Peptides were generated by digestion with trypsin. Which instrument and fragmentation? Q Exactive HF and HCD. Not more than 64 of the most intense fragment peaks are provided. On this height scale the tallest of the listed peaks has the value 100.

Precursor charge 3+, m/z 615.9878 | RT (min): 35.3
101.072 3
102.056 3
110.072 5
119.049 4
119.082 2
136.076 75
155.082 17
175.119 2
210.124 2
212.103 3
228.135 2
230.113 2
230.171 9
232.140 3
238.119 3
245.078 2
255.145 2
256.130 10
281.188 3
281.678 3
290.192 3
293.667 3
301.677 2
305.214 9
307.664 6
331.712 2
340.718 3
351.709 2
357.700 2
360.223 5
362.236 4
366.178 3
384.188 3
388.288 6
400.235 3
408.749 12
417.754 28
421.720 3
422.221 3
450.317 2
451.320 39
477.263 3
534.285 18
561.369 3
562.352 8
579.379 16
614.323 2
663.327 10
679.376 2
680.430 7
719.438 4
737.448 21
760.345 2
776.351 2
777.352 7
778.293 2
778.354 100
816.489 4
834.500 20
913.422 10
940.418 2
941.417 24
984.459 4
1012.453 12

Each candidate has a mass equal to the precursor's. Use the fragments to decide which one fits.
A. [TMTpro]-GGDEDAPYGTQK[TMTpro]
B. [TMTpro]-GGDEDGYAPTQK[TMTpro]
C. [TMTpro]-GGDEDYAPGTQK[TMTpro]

C, which is [TMTpro]-GGDEDYAPGTQK[TMTpro].

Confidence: 99%
Assignments: 451.320: y1+, 579.379: y2+, 290.192: y2++, 680.430: y3+, 340.718: y3++, 737.448: y4+, 834.500: y5+, 417.754: y5++, 362.236: b1+, 534.285: b3+, 663.327: b4+, 778.354: b5+, 941.417: b6+, 1012.453: b7+, 561.369: y2-H2O+, 562.352: y2-NH3+, 281.678: y2-NH3++, 331.712: y3-H2O++, 719.438: y4-H2O+, 360.223: y4-H2O++, 816.489: y5-H2O+, 408.749: y5-H2O++, 760.345: b5-H2O+, 913.422: a6+, 984.459: a7+, 155.082: internal PG, 212.103: internal TQ-H2O, 230.113: internal TQ, 238.119: internal PGT-H2O, 245.078: internal DE, 256.130: internal PGT, 384.188: internal PGTQ, 101.072: imm Q, 102.056: imm E, 136.076: imm Y, 305.214: whole tag